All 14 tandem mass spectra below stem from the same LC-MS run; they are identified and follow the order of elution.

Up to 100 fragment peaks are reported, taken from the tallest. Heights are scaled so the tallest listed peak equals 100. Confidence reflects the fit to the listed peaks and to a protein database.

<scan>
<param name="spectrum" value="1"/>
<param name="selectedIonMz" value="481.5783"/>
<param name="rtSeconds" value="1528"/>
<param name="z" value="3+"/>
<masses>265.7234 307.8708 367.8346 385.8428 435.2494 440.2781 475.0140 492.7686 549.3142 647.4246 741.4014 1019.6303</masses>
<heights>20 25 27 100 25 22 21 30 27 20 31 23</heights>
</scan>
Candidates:
  ESEIDKATEHKR (probable)
Annotation:
435.2494  y7^2
440.2781  y3
492.7686  y8^2
549.3142  y9^2
741.4014  y6

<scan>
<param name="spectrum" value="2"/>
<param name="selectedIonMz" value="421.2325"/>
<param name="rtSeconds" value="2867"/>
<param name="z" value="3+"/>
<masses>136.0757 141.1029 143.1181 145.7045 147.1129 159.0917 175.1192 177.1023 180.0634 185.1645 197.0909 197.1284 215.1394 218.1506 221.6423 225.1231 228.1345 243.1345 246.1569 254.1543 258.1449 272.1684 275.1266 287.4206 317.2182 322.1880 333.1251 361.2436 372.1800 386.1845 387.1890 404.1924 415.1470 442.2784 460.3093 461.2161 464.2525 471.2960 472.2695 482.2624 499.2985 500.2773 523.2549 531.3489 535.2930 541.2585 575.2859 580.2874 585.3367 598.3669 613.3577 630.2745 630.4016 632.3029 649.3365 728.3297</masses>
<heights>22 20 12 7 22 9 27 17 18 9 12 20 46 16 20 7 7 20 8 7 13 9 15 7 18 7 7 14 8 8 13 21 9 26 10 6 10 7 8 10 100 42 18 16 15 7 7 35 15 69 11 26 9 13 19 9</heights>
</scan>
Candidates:
  KEELLNAM[Oxidation]VAK (confident)
Annotation:
147.1129  y1
218.1506  y2
258.1449  b2
317.2182  y3
333.1251  int NAM[Oxidation]
372.1800  int EEL
387.1890  b3
464.2525  y4
471.2960  y5-CH4SO
482.2624  b4-H2O
500.2773  b4
535.2930  y5
585.3367  y6-CH4SO
613.3577  b5
632.3029  y6-NH3
649.3365  y6

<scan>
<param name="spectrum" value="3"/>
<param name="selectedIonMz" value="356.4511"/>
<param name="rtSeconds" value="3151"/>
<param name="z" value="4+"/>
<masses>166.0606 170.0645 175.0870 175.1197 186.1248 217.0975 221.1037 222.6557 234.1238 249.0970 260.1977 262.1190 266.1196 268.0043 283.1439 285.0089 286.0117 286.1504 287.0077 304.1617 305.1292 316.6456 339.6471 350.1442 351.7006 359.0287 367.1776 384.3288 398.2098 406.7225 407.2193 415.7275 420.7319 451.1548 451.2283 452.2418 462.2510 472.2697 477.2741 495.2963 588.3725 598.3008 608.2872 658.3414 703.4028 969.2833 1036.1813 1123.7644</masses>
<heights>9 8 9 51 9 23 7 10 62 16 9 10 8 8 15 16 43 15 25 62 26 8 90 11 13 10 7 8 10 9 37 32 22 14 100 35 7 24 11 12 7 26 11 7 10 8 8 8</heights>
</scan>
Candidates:
  QHTLLQEELRR (confident)
Annotation:
175.0870  b3-H2O^2
175.1197  y1
222.6557  y3^2
249.0970  b2-NH3
266.1196  b2
350.1442  b3-NH3
351.7006  y5^2
367.1776  b3
406.7225  y6-H2O^2
407.2193  y6-NH3^2
415.7275  y6^2
462.2510  b4-H2O
472.2697  y7^2

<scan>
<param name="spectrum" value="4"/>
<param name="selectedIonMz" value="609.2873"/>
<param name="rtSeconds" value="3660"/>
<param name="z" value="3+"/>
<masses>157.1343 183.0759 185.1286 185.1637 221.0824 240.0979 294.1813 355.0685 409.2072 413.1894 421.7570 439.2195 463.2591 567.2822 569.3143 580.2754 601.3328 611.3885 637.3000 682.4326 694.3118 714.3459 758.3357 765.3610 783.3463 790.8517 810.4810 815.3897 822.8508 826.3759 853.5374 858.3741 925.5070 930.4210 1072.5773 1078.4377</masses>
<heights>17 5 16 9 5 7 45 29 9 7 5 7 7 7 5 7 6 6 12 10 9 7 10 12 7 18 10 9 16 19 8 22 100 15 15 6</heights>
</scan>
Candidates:
  FHQQQNLDTFQYEK (probable)
Annotation:
413.1894  b3
439.2195  y3
567.2822  y4
694.3118  b11^2
714.3459  y5
783.3463  b6
815.3897  y6
930.4210  y7

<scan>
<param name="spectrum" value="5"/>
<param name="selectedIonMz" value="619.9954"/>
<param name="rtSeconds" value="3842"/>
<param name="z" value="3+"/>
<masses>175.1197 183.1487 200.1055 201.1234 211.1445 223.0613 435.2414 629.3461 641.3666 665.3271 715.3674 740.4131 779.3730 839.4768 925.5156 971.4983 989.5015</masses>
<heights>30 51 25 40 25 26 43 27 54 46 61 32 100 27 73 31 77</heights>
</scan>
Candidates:
  VKTPSQVEPLNTEIM[Oxidation]R (probable)
Annotation:
175.1197  y1
211.1445  b2-NH3
435.2414  y3
641.3666  b6
665.3271  y5
779.3730  y6
925.5156  y8-CH4SO
971.4983  y8-H2O
989.5015  y8

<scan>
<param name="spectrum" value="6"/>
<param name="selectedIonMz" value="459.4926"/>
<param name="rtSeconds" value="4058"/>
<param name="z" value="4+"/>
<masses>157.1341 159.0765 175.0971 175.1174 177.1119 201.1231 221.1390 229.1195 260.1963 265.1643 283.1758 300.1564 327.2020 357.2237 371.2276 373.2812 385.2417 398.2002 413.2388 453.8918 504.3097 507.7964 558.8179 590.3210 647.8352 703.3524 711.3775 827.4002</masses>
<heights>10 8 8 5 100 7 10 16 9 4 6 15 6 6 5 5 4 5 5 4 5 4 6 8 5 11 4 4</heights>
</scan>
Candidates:
  LDALQDTGM[Oxidation]NHHLLLK (probable)
Annotation:
201.1231  a2
229.1195  b2
260.1963  y2
300.1564  b3
373.2812  y3
413.2388  b4
590.3210  y10^2
647.8352  y11^2
703.3524  y12-NH3^2

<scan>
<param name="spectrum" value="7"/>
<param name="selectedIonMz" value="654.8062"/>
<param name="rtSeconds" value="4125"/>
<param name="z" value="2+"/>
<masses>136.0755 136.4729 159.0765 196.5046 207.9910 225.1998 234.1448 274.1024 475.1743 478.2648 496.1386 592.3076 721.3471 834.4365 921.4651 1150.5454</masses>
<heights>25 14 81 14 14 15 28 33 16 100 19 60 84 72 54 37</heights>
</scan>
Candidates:
  SADNSLENPFSK (confident)
Annotation:
159.0765  b2
234.1448  y2
274.1024  b3
475.1743  b5
478.2648  y4
592.3076  y5
721.3471  y6
834.4365  y7
921.4651  y8
1150.5454  y10

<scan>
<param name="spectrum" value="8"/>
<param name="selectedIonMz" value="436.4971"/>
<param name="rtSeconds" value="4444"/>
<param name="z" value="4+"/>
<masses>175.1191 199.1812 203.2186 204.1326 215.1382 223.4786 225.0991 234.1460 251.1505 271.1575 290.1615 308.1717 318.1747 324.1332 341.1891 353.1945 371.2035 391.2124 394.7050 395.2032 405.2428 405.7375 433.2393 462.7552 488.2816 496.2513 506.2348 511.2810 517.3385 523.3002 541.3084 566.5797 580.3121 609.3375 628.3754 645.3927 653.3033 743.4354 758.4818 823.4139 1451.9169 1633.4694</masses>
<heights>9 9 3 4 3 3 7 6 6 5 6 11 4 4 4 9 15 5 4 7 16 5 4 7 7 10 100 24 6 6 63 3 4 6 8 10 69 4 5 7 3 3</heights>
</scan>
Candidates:
  SSHIALIPDVEHIRR (probable)
Annotation:
175.1191  y1
341.1891  y8^3
405.2428  y6^2
462.7552  y7^2
496.2513  b5
511.2810  y8^2
609.3375  b6

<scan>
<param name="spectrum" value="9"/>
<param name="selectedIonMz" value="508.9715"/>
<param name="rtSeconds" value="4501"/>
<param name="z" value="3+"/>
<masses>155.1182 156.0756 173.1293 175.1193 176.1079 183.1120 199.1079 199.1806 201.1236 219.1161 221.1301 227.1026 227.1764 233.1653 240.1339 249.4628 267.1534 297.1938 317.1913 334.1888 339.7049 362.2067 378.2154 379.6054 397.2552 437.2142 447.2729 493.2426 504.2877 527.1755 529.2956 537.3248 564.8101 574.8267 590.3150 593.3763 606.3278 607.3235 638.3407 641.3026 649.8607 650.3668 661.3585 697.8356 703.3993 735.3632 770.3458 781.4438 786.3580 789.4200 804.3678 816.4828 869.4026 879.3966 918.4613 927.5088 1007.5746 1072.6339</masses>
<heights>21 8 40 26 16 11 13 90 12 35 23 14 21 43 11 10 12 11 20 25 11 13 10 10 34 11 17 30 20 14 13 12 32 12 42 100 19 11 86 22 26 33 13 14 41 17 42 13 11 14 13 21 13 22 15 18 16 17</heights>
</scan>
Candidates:
  LIPEKQILSDQLK (probable)
Annotation:
199.1806  a2
227.1764  b2
590.3150  y5
703.3993  y6
816.4828  y7
927.5088  y8-NH3
1072.6339  y9

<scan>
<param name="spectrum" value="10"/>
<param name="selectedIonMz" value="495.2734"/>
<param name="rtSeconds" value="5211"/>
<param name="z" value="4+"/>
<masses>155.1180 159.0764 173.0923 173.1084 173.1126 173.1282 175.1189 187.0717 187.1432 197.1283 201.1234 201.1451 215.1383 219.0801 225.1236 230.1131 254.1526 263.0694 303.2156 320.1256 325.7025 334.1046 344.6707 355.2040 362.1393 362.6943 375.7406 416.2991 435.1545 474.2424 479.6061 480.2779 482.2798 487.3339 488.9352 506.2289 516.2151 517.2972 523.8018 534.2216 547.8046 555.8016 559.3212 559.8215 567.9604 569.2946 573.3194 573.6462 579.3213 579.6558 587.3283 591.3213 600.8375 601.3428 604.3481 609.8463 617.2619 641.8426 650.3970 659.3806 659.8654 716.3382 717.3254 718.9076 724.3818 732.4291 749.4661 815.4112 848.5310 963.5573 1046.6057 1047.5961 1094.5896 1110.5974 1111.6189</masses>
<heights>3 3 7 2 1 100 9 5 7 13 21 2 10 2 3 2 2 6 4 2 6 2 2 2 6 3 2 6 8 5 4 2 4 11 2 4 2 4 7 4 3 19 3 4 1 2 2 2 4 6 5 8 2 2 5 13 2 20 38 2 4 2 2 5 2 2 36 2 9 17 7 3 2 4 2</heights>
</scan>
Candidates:
  EIGELTQLKELHIQGNR (probable)
Annotation:
175.1189  y1
215.1383  a2
225.1236  b2-H2O
362.6943  y6^2
474.2424  y4
479.6061  y12^3
517.2972  y13^3
547.8046  y9^2
579.3213  y15^3
579.6558  y15^3+i
587.3283  y5
604.3481  y10^2
659.3806  y11-H2O^2
659.8654  y11-NH3^2
718.9076  y12^2
724.3818  y6
1094.5896  y9
Likely also present: TVTAM[Oxidation]DVVYALKR (3+), giving b2 201.1234, y2 303.2156, y3 416.2991, y4 487.3339, y5 650.3970, y6 749.4661, y7 848.5310, y8 963.5573, y9 1110.5974

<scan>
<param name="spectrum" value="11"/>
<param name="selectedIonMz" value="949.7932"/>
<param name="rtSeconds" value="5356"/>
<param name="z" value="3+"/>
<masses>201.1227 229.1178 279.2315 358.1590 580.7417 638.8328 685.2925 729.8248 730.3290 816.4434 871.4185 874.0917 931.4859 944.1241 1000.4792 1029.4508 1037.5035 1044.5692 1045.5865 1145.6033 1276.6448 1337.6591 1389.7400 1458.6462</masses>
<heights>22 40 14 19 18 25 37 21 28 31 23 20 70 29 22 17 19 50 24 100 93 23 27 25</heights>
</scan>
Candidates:
  VEEANKAEENGSEALMTLDDQANKLK (probable)
Annotation:
201.1227  a2
229.1178  b2
358.1590  b3
638.8328  y11^2
685.2925  b13-H2O^2
729.8248  b14^2
730.3290  b14^2+i
816.4434  y7
871.4185  b8
931.4859  y8
944.1241  parent-NH3^3
1044.5692  y9
1145.6033  y10
1276.6448  y11
1389.7400  y12
1458.6462  b14

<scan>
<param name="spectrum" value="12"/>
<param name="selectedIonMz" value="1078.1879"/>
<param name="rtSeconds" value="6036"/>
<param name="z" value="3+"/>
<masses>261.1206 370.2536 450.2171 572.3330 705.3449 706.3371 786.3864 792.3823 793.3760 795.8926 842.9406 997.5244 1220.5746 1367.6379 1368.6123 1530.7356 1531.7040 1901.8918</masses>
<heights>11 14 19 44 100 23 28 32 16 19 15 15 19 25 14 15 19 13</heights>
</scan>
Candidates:
  HALHIPQEATFENTLYFNSNLSPGTSDTK (probable)
Annotation:
450.2171  y4
572.3330  b5
705.3449  y7
786.3864  b14-H2O^2
792.3823  y8
842.9406  b15-H2O^2
997.5244  b9
1220.5746  y12
1367.6379  y13
1530.7356  y14

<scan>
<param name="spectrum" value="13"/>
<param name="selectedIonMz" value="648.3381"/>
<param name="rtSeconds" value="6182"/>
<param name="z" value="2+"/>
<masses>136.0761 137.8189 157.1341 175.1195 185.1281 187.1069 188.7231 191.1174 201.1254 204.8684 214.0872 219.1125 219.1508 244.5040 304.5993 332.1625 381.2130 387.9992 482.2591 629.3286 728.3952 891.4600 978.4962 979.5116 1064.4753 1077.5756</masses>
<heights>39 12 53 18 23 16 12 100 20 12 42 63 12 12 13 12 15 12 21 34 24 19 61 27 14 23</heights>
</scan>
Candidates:
  AFVSYVFTYAK (confident)
Annotation:
136.0761  imm. Y
187.1069  int VS
191.1174  a2
201.1254  y2-NH3
219.1125  b2
381.2130  y3
482.2591  y4
629.3286  y5
728.3952  y6
891.4600  y7
978.4962  y8

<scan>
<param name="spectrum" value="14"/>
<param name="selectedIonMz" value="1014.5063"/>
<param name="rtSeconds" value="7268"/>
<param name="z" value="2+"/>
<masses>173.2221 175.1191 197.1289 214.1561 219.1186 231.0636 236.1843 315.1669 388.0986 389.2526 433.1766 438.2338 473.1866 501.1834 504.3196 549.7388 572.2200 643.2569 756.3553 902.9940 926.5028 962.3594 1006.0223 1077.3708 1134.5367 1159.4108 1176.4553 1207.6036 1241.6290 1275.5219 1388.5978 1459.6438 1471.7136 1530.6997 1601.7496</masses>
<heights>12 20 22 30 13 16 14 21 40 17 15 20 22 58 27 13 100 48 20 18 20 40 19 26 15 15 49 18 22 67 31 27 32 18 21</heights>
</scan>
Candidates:
  VNTLETEEWFFKDITR (probable)
Annotation:
175.1191  y1
315.1669  b3
389.2526  y3
926.5028  y7
1241.6290  y9
1471.7136  y11

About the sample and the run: Sample source (organism): Mus musculus. The protease here was trypsin. Fragmentation: HCD; instrument: Orbitrap Exploris 480.